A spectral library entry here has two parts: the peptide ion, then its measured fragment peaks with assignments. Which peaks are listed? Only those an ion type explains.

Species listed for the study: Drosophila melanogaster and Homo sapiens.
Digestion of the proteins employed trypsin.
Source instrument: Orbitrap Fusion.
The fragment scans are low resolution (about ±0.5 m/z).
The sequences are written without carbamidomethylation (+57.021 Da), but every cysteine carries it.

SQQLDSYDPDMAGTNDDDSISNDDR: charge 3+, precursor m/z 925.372
* 136.06 -> 47 [imm Y]
* 175.09 -> 58 [y1]
* 216.02 -> 78 [b2]
* 344.10 -> 100 [b3]
* 457.08 -> 32 [b4]
* 519.09 -> 34 [y4]
* 589.11 -> 26 [y5-NH3]
* 606.15 -> 94 [y5]
* 607.21 -> 46 [y5 iso1]
* 806.22 -> 54 [y7]
* 807.31 -> 34 [y7 iso1]
* 927.37 -> 37 [b17²⁺]
* 937.31 -> 48 [b8]
* 1128.70 -> 30 [b21²⁺]
Posterior probability: 99%

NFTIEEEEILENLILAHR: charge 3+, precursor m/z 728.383
* 120.07 -> 63 [imm F]
* 175.12 -> 31 [y1]
* 234.10 -> 100 [a2]
* 262.08 -> 46 [b2]
* 312.14 -> 27 [y2]
* 345.16 -> 35 [b3-H2O]
* 363.18 -> 15 [b3]
* 383.18 -> 32 [y3]
* 398.18 -> 19 [y10³⁺]
* 496.26 -> 60 [y4]
* 596.25 -> 14 [y10²⁺]
* 609.32 -> 40 [y5]
* 610.27 -> 16 [y5 iso1]
* 722.38 -> 26 [y6]
* 725.27 -> 16 [y12²⁺]
* 836.37 -> 45 [y7]
* 837.33 -> 14 [y7 iso1]
* 845.25 -> 14 [b7-H2O]
* 854.36 -> 21 [y14²⁺]
* 910.93 -> 22 [y15²⁺]
* 961.49 -> 34 [y16²⁺]
* 965.43 -> 49 [y8]
* 966.53 -> 21 [y8 iso1]
* 1078.51 -> 58 [y9]
* 1079.51 -> 16 [y9 iso1]
* 1191.65 -> 17 [y10]
Posterior probability: 99%

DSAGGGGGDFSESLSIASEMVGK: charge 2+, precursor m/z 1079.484
* 129.09 -> 64 [y1-H2O]
* 147.03 -> 29 [y1]
* 204.14 -> 64 [y2]
* 256.03 -> 35 [b3-H2O]
* 286.05 -> 34 [y3-NH3]
* 303.08 -> 46 [y3]
* 388.04 -> 27 [b5]
* 434.23 -> 38 [y4]
* 559.04 -> 51 [b8]
* 563.30 -> 49 [y5]
* 650.19 -> 74 [y6]
* 721.24 -> 73 [y7]
* 722.27 -> 27 [y7 iso1]
* 821.17 -> 24 [b10]
* 834.33 -> 39 [y8]
* 908.34 -> 31 [b11]
* 921.34 -> 100 [y9]
* 1034.39 -> 40 [y10]
* 1121.38 -> 63 [y11]
* 1122.30 -> 30 [y11 iso1]
Posterior probability: 99%